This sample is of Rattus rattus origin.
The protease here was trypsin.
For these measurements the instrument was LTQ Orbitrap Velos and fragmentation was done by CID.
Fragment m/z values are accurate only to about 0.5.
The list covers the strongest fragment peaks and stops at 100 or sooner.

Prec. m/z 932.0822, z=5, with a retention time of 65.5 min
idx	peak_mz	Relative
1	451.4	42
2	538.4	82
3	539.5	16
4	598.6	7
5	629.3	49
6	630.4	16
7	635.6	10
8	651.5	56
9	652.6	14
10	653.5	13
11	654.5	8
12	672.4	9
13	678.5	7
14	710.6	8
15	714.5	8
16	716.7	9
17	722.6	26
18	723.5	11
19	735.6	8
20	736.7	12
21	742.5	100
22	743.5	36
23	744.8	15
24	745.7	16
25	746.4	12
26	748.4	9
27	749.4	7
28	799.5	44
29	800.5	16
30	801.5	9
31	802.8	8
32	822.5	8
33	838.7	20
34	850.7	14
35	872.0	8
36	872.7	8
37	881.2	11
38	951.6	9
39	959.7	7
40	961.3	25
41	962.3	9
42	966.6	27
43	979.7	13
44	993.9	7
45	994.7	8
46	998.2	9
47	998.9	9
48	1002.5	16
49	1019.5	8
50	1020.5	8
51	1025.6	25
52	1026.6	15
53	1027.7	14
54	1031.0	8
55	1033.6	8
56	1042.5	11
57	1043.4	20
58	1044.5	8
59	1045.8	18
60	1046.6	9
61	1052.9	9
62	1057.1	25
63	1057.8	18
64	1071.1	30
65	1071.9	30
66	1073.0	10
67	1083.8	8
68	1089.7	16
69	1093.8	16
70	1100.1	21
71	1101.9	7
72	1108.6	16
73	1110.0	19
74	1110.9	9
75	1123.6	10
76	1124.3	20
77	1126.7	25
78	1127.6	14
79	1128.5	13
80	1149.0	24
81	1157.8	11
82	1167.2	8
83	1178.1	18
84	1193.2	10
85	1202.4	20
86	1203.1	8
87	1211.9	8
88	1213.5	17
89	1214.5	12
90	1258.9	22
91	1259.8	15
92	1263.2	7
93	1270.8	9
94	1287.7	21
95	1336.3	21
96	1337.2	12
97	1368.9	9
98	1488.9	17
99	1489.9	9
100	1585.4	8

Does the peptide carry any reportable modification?
Yes, the peptide has acetylation on the N-terminus, oxidation on M1, oxidation on M12, an iTRAQ 8-plex tag on K26 and an iTRAQ 8-plex tag on K37.

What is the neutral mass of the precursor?
The value is 4655.375 Da, the product of (m/z − 1.00728) and 5.

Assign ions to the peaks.
y1 at 451.4, y2 at 538.4, y3 at 651.5, y4 at 722.6, y6 at 979.7, y10++ at 716.7, y11 at 1488.9, y12++ at 961.3, b5 at 629.3, b6 at 742.5, b7 at 799.5, b9 at 1025.6, b10 at 1126.7, b11 at 1213.5, b16++ at 881.2, b19++ at 1045.8, b23++ at 1258.9, b25++ at 1368.9, a6 at 714.5, y2 isotope at 539.5, b5 isotope at 630.4, y3 isotope at 652.6, y4 isotope at 723.5, b6 isotope at 743.5, b7 isotope at 800.5, b9 isotope at 1026.6, b10 isotope at 1127.6, b11 isotope at 1214.5, y11 isotope at 1489.9

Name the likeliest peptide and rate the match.
(+42.01)-M(+15.99)RGPELGPETSM(+15.99)EGDVLDTLEALGYK(+304.21)GPLLEEQALSK(+304.21)
Confidence: 99%